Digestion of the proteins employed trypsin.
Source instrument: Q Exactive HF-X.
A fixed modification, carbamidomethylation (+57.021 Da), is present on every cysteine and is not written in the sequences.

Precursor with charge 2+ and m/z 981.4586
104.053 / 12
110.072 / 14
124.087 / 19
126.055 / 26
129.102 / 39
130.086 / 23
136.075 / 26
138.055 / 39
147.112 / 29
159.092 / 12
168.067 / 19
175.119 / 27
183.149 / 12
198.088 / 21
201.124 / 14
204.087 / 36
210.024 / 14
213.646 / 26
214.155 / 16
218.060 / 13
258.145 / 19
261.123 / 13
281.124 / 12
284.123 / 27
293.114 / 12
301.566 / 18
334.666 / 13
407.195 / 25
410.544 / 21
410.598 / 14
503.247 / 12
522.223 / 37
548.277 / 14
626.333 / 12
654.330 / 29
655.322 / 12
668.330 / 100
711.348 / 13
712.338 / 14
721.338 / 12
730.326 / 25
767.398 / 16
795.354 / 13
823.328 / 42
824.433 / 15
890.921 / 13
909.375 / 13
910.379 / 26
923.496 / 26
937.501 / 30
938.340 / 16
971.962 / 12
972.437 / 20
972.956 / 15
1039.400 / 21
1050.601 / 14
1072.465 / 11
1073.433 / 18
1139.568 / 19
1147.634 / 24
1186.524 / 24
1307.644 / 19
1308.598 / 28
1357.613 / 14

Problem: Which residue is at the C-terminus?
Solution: Lysine, symbol K.

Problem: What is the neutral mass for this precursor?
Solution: 1960.903 Da. Working: subtract the proton mass 1.00728 from the m/z, then multiply by 2.

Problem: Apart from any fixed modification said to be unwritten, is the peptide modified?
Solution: Negative.

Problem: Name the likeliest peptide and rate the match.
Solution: YPIEHGIITDWDDMEK
Chance of being right: 0.90

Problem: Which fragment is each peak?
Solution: y1 = 147.112, y3 = 407.195, y4 = 522.223, y6 = 823.328, y8 = 1039.400, y12²⁺ = 730.326, b2 = 261.123, b4 = 503.247, b8 = 923.496, b10 = 1139.568, y1-H2O = 129.102, y1-NH3 = 130.086, y2-H2O = 258.145, y15-H2O²⁺ = 890.921, b11-H2O = 1307.644, b11-H2O²⁺ = 654.330, parent-H2O²⁺ = 972.437, immonium M = 104.053, immonium H = 110.072, immonium Y = 136.075, immonium W = 159.092

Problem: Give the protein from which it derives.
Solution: Actin (DPMN_090905, A0A9D4KZH5, Dreissena polymorpha), residues 23 to 38.

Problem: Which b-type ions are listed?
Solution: b2, b4, b8 and b10.